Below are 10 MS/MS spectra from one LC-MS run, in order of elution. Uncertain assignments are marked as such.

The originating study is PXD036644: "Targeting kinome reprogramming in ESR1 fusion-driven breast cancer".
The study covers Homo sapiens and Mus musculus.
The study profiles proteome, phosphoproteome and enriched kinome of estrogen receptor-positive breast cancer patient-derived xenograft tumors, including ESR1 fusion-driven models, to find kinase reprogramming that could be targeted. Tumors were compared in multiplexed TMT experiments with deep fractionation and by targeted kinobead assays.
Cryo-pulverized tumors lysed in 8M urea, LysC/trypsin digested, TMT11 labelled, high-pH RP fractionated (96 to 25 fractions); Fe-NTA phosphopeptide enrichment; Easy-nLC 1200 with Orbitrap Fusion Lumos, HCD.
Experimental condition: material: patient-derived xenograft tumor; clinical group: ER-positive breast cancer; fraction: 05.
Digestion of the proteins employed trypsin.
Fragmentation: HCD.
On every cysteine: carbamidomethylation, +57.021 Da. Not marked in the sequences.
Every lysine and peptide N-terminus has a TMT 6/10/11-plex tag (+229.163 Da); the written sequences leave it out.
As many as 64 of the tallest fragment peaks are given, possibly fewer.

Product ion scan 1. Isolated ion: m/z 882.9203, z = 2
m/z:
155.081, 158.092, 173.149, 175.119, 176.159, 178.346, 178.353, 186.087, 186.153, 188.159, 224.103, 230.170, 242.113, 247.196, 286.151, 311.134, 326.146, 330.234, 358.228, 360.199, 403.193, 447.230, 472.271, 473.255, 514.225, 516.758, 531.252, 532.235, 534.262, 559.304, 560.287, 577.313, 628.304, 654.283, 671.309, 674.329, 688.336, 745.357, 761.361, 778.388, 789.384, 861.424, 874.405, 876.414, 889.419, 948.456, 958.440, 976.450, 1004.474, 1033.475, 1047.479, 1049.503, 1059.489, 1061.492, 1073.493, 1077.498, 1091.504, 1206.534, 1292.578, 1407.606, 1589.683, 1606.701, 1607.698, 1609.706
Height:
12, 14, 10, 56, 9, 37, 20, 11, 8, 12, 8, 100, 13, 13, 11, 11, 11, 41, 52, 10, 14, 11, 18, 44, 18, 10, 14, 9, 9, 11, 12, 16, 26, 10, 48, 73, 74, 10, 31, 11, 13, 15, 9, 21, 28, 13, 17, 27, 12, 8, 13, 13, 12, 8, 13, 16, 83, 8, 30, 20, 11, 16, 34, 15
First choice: QNSN(deam)SQSTPGSSGQR
Probability correct: 70%
Other contenders: QN(deam)SNSQSTPGSSGQR, probability 30%
The fragments leave the site open.
Fragment ions for the leading candidate: [(175.119, "y1"), (360.199, "y3"), (447.230, "y4"), (534.262, "y5"), (688.336, "y7"), (789.384, "y8"), (876.414, "y9"), (1004.474, "y10"), (1091.504, "y11"), (1206.534, "y12"), (1407.606, "y14"), (358.228, "b1"), (472.271, "b2"), (559.304, "b3"), (674.329, "b4"), (761.361, "b5"), (889.419, "b6"), (976.450, "b7"), (1077.498, "b8"), (158.092, "y1-NH3"), (286.151, "y2-NH3"), (671.309, "y7-NH3"), (1073.493, "y11-H2O"), (958.440, "b7-H2O"), (1059.489, "b8-H2O"), (330.234, "a1"), (861.424, "a6"), (948.456, "a7"), (1049.503, "a8"), (874.405, "prec-NH3²⁺"), (155.081, "internal-PG"), (186.087, "internal-GQ"), (224.103, "internal-PGS-H2O"), (242.113, "internal-PGS"), (514.225, "internal-PGSSGQ"), (230.170, "intact tag")]

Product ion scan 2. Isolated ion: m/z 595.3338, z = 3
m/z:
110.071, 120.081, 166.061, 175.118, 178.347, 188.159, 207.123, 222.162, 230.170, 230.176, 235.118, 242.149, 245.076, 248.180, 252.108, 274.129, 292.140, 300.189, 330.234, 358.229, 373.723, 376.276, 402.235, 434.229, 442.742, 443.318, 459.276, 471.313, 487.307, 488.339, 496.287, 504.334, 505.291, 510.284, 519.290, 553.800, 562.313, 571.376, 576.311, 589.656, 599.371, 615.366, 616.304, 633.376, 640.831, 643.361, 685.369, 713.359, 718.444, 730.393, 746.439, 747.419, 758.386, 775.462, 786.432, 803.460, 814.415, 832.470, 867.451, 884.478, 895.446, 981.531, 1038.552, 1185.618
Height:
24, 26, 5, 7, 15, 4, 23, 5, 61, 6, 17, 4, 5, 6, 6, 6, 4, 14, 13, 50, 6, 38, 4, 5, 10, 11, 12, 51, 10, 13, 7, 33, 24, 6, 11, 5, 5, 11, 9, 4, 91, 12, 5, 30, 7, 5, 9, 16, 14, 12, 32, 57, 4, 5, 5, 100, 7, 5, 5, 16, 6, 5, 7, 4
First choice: QIQFGPHNEQK
Probability correct: 99%
Fragment ions: [(376.276, "y1"), (504.334, "y2"), (633.376, "y3"), (747.419, "y4"), (884.478, "y5"), (442.742, "y5²⁺"), (981.531, "y6"), (1038.552, "y7"), (1185.618, "y8"), (358.229, "b1"), (471.313, "b2"), (599.371, "b3"), (746.439, "b4"), (803.460, "b5"), (519.290, "b7²⁺"), (576.311, "b8²⁺"), (640.831, "b9²⁺"), (487.307, "y2-NH3"), (615.366, "y3-H2O"), (730.393, "y4-NH3"), (867.451, "y5-NH3"), (434.229, "y5-NH3²⁺"), (786.432, "b5-NH3"), (510.284, "b7-H2O²⁺"), (330.234, "a1"), (443.318, "a2"), (571.376, "a3"), (718.444, "a4"), (775.462, "a5"), (589.656, "prec-NH3³⁺"), (207.123, "internal-PH-CO"), (235.118, "internal-PH"), (242.149, "internal-IQ"), (252.108, "internal-HN"), (292.140, "internal-GPH"), (110.071, "imm(H)"), (120.081, "imm(F)"), (230.170, "intact tag")]

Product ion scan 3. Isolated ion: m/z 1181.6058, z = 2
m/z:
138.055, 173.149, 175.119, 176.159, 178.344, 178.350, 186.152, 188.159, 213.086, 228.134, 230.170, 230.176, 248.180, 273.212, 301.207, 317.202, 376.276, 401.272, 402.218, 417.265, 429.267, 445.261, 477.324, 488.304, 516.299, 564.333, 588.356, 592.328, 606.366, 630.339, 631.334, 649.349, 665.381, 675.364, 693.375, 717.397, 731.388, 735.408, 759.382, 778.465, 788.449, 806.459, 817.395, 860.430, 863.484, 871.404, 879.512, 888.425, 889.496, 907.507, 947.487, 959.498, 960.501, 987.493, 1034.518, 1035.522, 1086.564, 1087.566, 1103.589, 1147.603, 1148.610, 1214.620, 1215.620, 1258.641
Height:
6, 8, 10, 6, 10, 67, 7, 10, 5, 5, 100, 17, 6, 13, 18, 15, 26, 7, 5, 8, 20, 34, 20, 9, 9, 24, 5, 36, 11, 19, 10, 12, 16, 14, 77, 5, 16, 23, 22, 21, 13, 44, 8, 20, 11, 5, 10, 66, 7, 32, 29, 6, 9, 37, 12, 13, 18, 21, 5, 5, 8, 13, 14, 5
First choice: AQSNEEVVQLSPDEETK via the M+1 peak
Probability correct: 85%
Other contenders: AQSNEEVVQ(deam)LSPDEETK, probability 5%
Deamidation and a 13C precursor both add about 1 Da.
Protein: 2-5A-dependent ribonuclease (RNASEL, Q05823) | Species: Homo sapiens
Fragment ions for the leading candidate: [(376.276, "y1"), (477.324, "y2"), (606.366, "y3"), (735.408, "y4"), (947.487, "y6"), (1034.518, "y7"), (1147.603, "y8"), (301.207, "b1"), (429.267, "b2"), (516.299, "b3"), (630.339, "b4"), (759.382, "b5"), (888.425, "b6"), (987.493, "b7"), (1086.564, "b8"), (1214.620, "b9"), (588.356, "y3-H2O"), (717.397, "y4-H2O"), (1258.641, "y9-NH3"), (871.404, "b6-NH3"), (273.212, "a1"), (401.272, "a2"), (488.304, "a3"), (731.388, "a5"), (860.430, "a6"), (959.498, "a7"), (230.170, "intact tag"), (960.501, "a7 M+1"), (1035.522, "y7 M+1"), (1087.566, "b8 M+1"), (1148.610, "y8 M+1"), (1215.620, "b9 M+1")]

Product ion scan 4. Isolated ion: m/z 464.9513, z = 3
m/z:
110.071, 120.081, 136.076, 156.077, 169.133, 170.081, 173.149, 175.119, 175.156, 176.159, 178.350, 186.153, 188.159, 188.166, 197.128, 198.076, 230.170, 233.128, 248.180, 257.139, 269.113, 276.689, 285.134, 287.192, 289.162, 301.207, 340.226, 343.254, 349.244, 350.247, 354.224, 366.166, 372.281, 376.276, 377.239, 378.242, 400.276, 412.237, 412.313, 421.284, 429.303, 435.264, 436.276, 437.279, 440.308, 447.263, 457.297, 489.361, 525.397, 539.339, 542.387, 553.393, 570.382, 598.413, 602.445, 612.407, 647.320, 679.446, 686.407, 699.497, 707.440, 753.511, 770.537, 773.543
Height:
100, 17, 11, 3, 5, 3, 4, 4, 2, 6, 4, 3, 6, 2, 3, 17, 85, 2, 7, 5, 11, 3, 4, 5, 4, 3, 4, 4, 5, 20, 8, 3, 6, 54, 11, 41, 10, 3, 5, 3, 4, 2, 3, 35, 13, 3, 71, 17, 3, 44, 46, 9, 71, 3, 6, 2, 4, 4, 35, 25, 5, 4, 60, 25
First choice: GLGLHFYK
Probability correct: 99%
Fragment ions: [(376.276, "y1"), (539.339, "y2"), (686.407, "y3"), (412.237, "y4²⁺"), (287.192, "b1"), (400.276, "b2"), (457.297, "b3"), (570.382, "b4"), (707.440, "b5"), (354.224, "b5²⁺"), (372.281, "a2"), (429.303, "a3"), (542.387, "a4"), (679.446, "a5"), (257.139, "internal-HF-CO"), (285.134, "internal-HF"), (110.071, "imm(H)"), (120.081, "imm(F)"), (136.076, "imm(Y)"), (230.170, "intact tag")]

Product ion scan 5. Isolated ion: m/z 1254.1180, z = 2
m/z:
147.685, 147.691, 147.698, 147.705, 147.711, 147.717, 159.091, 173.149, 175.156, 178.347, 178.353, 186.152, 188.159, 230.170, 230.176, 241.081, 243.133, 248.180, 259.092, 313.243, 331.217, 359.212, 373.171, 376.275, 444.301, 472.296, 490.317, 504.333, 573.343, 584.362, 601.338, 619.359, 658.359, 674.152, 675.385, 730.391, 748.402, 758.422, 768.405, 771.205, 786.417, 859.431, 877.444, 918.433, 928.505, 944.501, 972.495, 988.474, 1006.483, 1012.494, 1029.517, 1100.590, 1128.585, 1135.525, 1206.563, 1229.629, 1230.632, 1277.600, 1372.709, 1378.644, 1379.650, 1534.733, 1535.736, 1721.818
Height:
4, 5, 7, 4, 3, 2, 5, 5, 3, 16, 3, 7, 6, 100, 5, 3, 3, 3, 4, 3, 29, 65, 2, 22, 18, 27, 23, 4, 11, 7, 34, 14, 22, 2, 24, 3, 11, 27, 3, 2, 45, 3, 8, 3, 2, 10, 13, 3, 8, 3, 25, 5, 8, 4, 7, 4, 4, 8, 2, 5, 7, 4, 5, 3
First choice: EIEGQWGVTAAEEEEENK via the M+1 peak
Probability correct: 99%
Fragment ions: [(376.275, "y1"), (490.317, "y2"), (619.359, "y3"), (748.402, "y4"), (877.444, "y5"), (1006.483, "y6"), (1135.525, "y7"), (1206.563, "y8"), (1277.600, "y9"), (1378.644, "y10"), (1534.733, "y12"), (359.212, "b1"), (472.296, "b2"), (601.338, "b3"), (658.359, "b4"), (786.417, "b5"), (972.495, "b6"), (1029.517, "b7"), (1128.585, "b8"), (1229.629, "b9"), (730.391, "y4-H2O"), (859.431, "y5-H2O"), (988.474, "y6-H2O"), (768.405, "b5-H2O"), (1012.494, "b7-NH3"), (331.217, "a1"), (444.301, "a2"), (573.343, "a3"), (758.422, "a5"), (944.501, "a6"), (1100.590, "a8"), (241.081, "internal-EE-H2O"), (243.133, "internal-IE"), (259.092, "internal-EE"), (373.171, "internal-TAAE"), (159.091, "imm(W)"), (230.170, "intact tag"), (1230.632, "b9 M+1"), (1379.650, "y10 M+1"), (1535.736, "y12 M+1")]

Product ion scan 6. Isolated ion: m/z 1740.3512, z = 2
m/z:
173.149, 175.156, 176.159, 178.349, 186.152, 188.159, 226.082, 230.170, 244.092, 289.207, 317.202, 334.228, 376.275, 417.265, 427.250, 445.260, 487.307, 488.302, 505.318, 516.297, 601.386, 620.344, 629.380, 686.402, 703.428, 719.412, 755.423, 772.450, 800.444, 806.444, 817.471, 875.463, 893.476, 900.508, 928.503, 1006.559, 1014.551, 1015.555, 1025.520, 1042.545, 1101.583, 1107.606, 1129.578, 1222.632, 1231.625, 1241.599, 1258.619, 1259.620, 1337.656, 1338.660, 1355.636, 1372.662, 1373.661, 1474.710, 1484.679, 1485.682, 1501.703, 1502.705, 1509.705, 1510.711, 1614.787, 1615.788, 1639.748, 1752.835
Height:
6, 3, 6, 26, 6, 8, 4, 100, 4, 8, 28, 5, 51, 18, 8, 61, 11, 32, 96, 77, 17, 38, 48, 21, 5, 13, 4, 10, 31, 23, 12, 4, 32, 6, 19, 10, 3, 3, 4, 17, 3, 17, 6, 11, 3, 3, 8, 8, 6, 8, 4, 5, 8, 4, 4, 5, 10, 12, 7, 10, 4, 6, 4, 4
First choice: SQALGNQNSENEILLEGDDDTLSSVDEK via the M+1 peak
Probability correct: 95%
Other contenders: SQALGNQNSEN(deam)EILLEGDDDTLSSVDEK, probability 5%
Deamidation and a 13C precursor both add about 1 Da.
Protein: Lipopolysaccharide-responsive and beige-like anchor protein (LRBA, P50851) | Species: Homo sapiens
Fragment ions for the leading candidate: [(376.275, "y1"), (505.318, "y2"), (620.344, "y3"), (719.412, "y4"), (806.444, "y5"), (893.476, "y6"), (1006.559, "y7"), (1107.606, "y8"), (1222.632, "y9"), (1337.656, "y10"), (1509.705, "y12"), (317.202, "b1"), (445.260, "b2"), (516.297, "b3"), (629.380, "b4"), (686.402, "b5"), (800.444, "b6"), (928.503, "b7"), (1042.545, "b8"), (1129.578, "b9"), (1258.619, "b10"), (1372.662, "b11"), (1501.703, "b12"), (1614.787, "b13"), (487.307, "y2-H2O"), (875.463, "y6-H2O"), (427.250, "b2-H2O"), (1025.520, "b8-NH3"), (1241.599, "b10-NH3"), (1355.636, "b11-NH3"), (1484.679, "b12-NH3"), (289.207, "a1"), (417.265, "a2"), (488.302, "a3"), (601.386, "a4"), (772.450, "a6"), (900.508, "a7"), (1014.551, "a8"), (1101.583, "a9"), (226.082, "internal-EN-H2O"), (244.092, "internal-EN"), (230.170, "intact tag"), (1015.555, "a8 M+1"), (1259.620, "b10 M+1"), (1338.660, "y10 M+1"), (1373.661, "b11 M+1"), (1485.682, "b12-NH3 M+1"), (1502.705, "b12 M+1"), (1510.711, "y12 M+1"), (1615.788, "b13 M+1")]

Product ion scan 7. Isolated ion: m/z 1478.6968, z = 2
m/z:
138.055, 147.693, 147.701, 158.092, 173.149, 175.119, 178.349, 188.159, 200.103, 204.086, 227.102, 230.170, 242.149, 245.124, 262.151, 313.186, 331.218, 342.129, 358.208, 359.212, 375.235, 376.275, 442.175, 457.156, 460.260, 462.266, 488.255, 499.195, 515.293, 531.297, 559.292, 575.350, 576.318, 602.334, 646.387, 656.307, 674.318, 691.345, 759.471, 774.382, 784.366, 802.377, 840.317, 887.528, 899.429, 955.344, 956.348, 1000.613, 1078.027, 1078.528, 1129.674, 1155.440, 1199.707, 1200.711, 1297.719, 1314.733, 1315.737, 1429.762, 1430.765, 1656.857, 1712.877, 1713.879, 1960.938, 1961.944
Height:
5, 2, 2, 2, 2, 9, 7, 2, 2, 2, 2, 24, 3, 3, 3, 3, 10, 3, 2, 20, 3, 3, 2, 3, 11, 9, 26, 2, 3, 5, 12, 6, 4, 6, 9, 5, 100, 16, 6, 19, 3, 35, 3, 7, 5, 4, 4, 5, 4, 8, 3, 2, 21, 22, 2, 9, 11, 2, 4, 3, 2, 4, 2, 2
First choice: EEADQPPSCGPEDDAQ(deam)LQLALSLSR
Probability correct: 35%
Other contenders: EEADQPPSCGPEDDAQLQLALSLSR via the M+1 peak, probability 15%
Deamidation and a 13C precursor both add about 1 Da.
Fragment ions for the leading candidate: [(175.119, "y1"), (262.151, "y2"), (375.235, "y3"), (462.266, "y4"), (575.350, "y5"), (646.387, "y6"), (759.471, "y7"), (887.528, "y8"), (1000.613, "y9"), (1960.938, "y18"), (1078.027, "y20²⁺"), (359.212, "b1"), (488.255, "b2"), (559.292, "b3"), (674.318, "b4"), (802.377, "b5"), (899.429, "b6"), (158.092, "y1-NH3"), (245.124, "y2-NH3"), (358.208, "y3-NH3"), (1297.719, "y12-H2O"), (656.307, "b4-H2O"), (784.366, "b5-H2O"), (331.218, "a1"), (460.260, "a2"), (531.297, "a3"), (774.382, "a5"), (227.102, "internal-PE"), (242.149, "internal-LQ"), (313.186, "internal-QLA"), (342.129, "internal-PED"), (442.175, "internal-PPSC"), (457.156, "internal-PEDD"), (499.195, "internal-PPSCG"), (230.170, "intact tag"), (1078.528, "y20²⁺ M+1"), (1961.944, "y18 M+1")]

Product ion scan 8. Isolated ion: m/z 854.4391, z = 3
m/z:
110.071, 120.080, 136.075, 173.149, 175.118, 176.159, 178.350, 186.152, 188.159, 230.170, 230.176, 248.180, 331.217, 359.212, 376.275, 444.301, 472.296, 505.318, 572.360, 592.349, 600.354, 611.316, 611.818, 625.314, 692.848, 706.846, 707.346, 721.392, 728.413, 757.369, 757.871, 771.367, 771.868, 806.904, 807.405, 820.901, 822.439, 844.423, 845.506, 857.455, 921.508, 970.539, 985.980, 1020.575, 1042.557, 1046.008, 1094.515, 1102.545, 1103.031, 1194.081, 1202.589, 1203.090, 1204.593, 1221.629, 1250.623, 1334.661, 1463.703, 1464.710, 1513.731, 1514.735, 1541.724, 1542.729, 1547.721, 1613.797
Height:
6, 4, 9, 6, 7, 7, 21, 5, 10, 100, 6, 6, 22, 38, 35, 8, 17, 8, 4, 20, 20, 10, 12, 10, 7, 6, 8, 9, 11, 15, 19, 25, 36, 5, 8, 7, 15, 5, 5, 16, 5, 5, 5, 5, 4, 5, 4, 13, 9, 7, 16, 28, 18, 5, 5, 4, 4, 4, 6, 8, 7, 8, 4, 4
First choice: ELQQELQEYEVVTESEK plus a sodium ion in place of a proton (+21.982 Da), site not determined
Probability correct: 90%
Protein: Synapse-associated protein 1 (SYAP1, Q96A49) | Species: Homo sapiens
Fragment ions: [(376.275, "y1"), (505.318, "y2"), (592.349, "y3"), (721.392, "y4"), (822.439, "y5"), (921.508, "y6"), (1020.575, "y7"), (1334.661, "y9"), (1463.703, "y10"), (359.212, "b1"), (472.296, "b2"), (600.354, "b3"), (728.413, "b4"), (857.455, "b5"), (970.539, "b6"), (1541.724, "b10"), (331.217, "a1"), (444.301, "a2"), (572.360, "a3"), (1513.731, "a10"), (136.075, "imm(Y)"), (230.170, "intact tag"), (1464.710, "y10 M+1"), (1514.735, "a10 M+1"), (1542.729, "b10 M+1")]

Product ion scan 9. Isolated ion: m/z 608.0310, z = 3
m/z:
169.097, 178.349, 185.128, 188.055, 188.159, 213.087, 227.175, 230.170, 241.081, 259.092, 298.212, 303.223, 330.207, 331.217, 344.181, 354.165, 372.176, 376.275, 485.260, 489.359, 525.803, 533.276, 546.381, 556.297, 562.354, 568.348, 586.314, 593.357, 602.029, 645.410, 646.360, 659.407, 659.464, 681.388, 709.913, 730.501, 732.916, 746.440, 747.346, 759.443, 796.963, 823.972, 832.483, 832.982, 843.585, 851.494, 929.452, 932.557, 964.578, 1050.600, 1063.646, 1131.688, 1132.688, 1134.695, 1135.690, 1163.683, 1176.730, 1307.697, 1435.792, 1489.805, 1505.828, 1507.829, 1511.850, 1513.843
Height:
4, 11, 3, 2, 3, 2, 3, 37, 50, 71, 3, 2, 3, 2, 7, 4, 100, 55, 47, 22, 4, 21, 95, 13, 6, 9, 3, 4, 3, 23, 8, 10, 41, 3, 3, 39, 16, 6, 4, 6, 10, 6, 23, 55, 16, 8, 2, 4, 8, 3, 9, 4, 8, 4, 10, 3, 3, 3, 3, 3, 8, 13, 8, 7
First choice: no peptide assigned

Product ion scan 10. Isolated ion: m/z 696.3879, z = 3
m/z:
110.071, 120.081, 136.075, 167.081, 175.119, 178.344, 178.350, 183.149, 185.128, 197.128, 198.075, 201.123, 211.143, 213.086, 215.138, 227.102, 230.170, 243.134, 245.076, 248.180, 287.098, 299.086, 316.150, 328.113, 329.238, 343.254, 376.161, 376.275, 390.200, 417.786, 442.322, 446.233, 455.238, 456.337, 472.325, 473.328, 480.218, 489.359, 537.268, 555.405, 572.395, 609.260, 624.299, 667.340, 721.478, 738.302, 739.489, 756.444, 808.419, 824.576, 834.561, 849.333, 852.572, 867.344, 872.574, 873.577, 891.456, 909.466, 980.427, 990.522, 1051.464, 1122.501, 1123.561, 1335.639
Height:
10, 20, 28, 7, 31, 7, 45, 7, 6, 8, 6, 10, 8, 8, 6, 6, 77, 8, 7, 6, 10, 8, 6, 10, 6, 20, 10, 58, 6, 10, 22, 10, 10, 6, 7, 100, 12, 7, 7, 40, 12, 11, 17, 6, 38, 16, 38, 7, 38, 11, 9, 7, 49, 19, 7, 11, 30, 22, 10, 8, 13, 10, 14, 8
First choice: LVLPSLLAALEEESW(diox)R
Probability correct: 90%
Fragment ions: [(175.119, "y1"), (480.218, "y3"), (609.260, "y4"), (738.302, "y5"), (867.344, "y6"), (980.427, "y7"), (1051.464, "y8"), (1122.501, "y9"), (343.254, "b1"), (442.322, "b2"), (555.405, "b3"), (739.489, "b5"), (852.572, "b6"), (376.161, "y2-NH3"), (849.333, "y6-H2O"), (721.478, "b5-H2O"), (834.561, "b6-H2O"), (824.576, "a6"), (230.170, "intact tag")]